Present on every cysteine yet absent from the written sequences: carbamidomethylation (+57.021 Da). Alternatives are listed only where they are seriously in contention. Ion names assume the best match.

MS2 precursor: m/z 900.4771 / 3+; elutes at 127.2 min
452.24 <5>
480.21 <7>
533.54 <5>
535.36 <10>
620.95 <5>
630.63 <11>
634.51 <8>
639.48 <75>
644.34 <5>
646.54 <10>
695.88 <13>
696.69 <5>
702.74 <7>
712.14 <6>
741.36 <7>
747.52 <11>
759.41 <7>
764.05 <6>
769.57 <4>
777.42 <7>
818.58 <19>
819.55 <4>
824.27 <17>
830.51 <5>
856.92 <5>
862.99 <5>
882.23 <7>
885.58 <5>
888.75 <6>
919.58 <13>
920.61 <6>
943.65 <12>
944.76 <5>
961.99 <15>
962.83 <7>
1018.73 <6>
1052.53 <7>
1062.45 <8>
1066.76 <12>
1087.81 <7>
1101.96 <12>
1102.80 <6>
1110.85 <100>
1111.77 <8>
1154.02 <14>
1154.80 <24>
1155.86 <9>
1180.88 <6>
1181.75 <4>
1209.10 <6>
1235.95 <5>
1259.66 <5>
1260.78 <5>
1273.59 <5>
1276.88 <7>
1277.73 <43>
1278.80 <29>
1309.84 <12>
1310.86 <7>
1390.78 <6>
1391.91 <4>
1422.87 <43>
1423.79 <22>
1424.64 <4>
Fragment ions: 535.36 = y4 | 634.51 = y5 | 747.52 = y6 | 818.58 = y7 | 919.58 = y8 | 1066.76 = y9 | 1277.73 = y11 | 639.48 = y11(2+) | 1390.78 = y12 | 695.88 = y12(2+) | 961.99 = y16(2+) | 1018.73 = y17(2+) | 1062.45 = y18(2+) | 1110.85 = y19(2+) | 1154.02 = y20(2+) | 1235.95 = y21(2+) | 824.27 = y21(3+) | 480.21 = b5 | 777.42 = b8 | 1309.84 = b12 | 1422.87 = b13 | 712.14 = b13(2+) | 1101.96 = y19-18(2+) | 759.41 = b8-18 | 646.54 = b12-18(2+) | 452.24 = a5 | 819.55 = y7+i | 920.61 = y8+i | 1278.80 = y11+i | 1310.86 = b12+i | 1391.91 = y12+i | 1423.79 = b13+i
Sequence: GGDYSPSIK[+8.0142]PWILPNFTALVNHEK[+8.0142] - near certain
Mods: a heavy SILAC label on K9 and a heavy SILAC label on K24
Elemental formula: C113[13C]12H187N27[15N]4O35
Error: +0.2 ppm
Intensity explained: 72%
Backbone bonds with an ion: 14 of 23
Organism: Staphylococcus aureus
Stretches of unproven order: G1-D3, K9-I12, P14-N15, N21-K24

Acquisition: The sample derives from Staphylococcus aureus subsp. aureus str. Newman. Digestion was done with trypsin. MS2 fragmentation method: CID. Fragment m/z values are accurate only to about 0.5.